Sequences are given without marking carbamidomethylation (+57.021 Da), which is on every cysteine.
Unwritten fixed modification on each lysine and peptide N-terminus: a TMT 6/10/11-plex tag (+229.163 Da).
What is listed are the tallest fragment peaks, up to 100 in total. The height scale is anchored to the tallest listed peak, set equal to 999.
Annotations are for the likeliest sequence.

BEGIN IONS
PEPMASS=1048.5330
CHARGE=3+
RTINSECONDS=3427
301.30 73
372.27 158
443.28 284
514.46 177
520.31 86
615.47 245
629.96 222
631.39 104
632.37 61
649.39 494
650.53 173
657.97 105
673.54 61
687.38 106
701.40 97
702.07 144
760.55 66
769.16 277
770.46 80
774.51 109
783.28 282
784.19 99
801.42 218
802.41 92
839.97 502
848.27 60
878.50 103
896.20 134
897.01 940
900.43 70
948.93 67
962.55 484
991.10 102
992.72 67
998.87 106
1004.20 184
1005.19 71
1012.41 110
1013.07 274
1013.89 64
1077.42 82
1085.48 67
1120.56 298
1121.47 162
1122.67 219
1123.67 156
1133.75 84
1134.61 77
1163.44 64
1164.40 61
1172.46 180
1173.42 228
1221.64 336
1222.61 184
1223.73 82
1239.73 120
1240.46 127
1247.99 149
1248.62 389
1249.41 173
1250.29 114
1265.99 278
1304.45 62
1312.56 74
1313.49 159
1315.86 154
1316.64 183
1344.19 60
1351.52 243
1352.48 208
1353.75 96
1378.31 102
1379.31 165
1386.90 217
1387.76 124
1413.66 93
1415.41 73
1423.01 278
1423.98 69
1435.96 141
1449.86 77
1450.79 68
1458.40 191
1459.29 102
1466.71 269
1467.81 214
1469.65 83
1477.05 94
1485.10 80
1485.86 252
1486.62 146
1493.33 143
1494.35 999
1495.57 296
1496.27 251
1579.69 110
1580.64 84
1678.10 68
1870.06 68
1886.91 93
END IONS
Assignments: y4 at 520.31 | y5 at 649.39 | y7 at 878.50 | y10 at 1120.56 | y11 at 1221.64 | y13 at 1466.71 | y14 at 1579.69 | y17 at 1886.91 | y18^2 at 1122.67 | y19^2 at 1172.46 | y22^2 at 1315.86 | y23^2 at 1351.52 | y24^2 at 1386.90 | b1 at 301.30 | b2 at 372.27 | b3 at 443.28 | b4 at 514.46 | b5 at 615.47 | b7 at 801.42 | b8 at 900.43 | b10^2 at 657.97 | b11^2 at 701.40 | b12^2 at 783.28 | b13 at 1678.10 | b13^2 at 839.97 | b19^2 at 1133.75 | b21^2 at 1248.62 | b22^2 at 1312.56 | y5-18 at 631.39 | y5 M+1 at 650.53 | b7 M+1 at 802.41 | y10 M+1 at 1121.47 | y11 M+1 at 1222.61 | y13 M+1 at 1467.81 | y14 M+1 at 1580.64
Interpretation: AAAATGEVKGSYLNMTAGNNDEMITR
Confidence: 99%
Mods: only the fixed ones
Formula: C126[13C]8H221N35[15N]2O45S2
Precursor error: -0.7 ppm
Bond coverage: 17 of 25
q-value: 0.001
Order not shown by the fragments: G6-E7, N14-M15, A17-N19, N20-D21, M23-R26

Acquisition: Sample origin: Pelagomonas calceolata. The peptides result from digestion with trypsin. Which instrument and fragmentation? LTQ Orbitrap Velos and CID. Fragment masses are of low resolution, good to about 0.5 m/z.